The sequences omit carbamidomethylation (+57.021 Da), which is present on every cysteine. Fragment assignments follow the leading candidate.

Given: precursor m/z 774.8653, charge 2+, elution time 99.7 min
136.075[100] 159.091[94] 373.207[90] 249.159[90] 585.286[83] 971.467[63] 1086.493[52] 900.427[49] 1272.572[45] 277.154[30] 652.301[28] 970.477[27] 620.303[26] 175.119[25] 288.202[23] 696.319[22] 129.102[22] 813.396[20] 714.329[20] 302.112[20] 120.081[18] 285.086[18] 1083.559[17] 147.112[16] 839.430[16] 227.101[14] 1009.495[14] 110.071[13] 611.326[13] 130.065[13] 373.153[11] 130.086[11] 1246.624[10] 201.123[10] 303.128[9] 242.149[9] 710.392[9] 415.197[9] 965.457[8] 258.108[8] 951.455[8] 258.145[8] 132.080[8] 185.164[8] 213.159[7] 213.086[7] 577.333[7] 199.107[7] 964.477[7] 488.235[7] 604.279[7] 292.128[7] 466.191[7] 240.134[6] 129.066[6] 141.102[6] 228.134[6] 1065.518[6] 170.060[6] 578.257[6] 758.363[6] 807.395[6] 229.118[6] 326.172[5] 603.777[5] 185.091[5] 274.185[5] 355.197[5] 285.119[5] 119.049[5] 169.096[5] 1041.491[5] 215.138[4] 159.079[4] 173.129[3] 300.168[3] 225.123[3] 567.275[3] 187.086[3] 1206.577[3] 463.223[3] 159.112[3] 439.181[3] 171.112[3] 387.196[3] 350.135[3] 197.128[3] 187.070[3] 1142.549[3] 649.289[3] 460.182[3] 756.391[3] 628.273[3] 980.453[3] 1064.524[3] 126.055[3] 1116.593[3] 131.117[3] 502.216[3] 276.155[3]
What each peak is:
y(1) +K: 147.11
y(2) +E: 276.16
y(3) +P: 373.21
y(4) +D: 488.24
y(5) +P: 585.29
y(6) +E: 714.33
y(7) +V: 813.40
y(8) +S: 900.43
y(9) +A: 971.47
y(10) +D: 1086.49
y(11) +W: 1272.57
b(2) +YL: 277.15
b(4) +WD: 578.26
b(5) +A: 649.29
y(1)-H2O: 129.10
y(1)-NH3: 130.09
y(2)-H2O: 258.15
y(3)-H2O: 355.20
y(5)-H2O: 567.28
y(6)-H2O: 696.32
y(11)-NH3++: 628.27
a(2): 249.16
int PD-CO: 185.09
int DA: 187.07
int EP-CO: 199.11
int VE-CO: 201.12
int PD: 213.09
int EP: 227.10
int VE: 229.12
int LW: 300.17
int WD: 302.11
int VEP: 326.17
int LWD: 415.20
int EPDP: 439.18
int WDAS: 460.18
imm. Y: 136.08
imm. W: 159.09
Potential peptides: {"YLWDASVEPDPEK": 0.99}
Modified residues: none | Molecular formula: C71H101N15O24 | Share of listed intensity explained: 64% | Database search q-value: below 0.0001 | Protein: NADH dehydrogenase [ubiquinone] 1 beta subcomplex subunit 7 (Ndufb7, Q9CR61) | Protein's organism: Mus musculus | Precursor neutral mass: 1547.716 Da | Residues whose order the peaks leave open: Y1-L2

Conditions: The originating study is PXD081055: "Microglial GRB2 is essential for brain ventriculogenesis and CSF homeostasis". Derived from Mus musculus. Experimental condition: material: whole brain; genotype: wild type (Grb2 fl/fl control). The digesting enzyme was trypsin. Acquisition: HCD on Q Exactive Plus.